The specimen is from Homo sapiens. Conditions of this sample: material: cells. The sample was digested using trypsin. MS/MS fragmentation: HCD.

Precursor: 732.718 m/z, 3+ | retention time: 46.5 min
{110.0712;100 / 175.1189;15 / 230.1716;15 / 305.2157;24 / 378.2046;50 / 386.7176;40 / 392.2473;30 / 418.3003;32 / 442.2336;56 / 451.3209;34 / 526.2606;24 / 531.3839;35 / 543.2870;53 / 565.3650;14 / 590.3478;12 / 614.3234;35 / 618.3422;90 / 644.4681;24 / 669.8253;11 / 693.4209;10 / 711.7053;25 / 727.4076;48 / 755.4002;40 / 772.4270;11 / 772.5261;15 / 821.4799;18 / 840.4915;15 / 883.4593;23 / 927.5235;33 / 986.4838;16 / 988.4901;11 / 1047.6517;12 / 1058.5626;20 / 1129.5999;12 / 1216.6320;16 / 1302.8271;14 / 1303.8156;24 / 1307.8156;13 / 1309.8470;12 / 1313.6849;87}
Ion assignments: 110.0712: immonium H | 618.3422: b3 | 1313.6849: y13 | 442.2336: b5++ | 543.2870: y5 | 378.2046: b4++ | 727.4076: y7 | 755.4002: b4 | 614.3234: y6 | 927.5235: y9 | 392.2473: b1 | 305.2157: tag ion | 526.2606: y5-NH3 | 883.4593: b5 | 1058.5626: y10 | 1216.6320: y12 | 175.1189: y1 | 840.4915: y8 | 590.3478: a3 | 1129.5999: y11 | 669.8253: b10-H2O++
First choice: (tmtpro)-SPEHQPSAMSLLAPPSSR, 0.99
Mods: a TMTpro tag on the N-terminus; Monoisotopic mass: 2195.1329 Da; Intensity explained: 68%; Protein: Citron Rho-interacting kinase (CIT, O14578); Location: 1322-1339; Precursor neutral mass: 2195.132 Da; Residues whose order the peaks leave open: P2-E3, P14-S17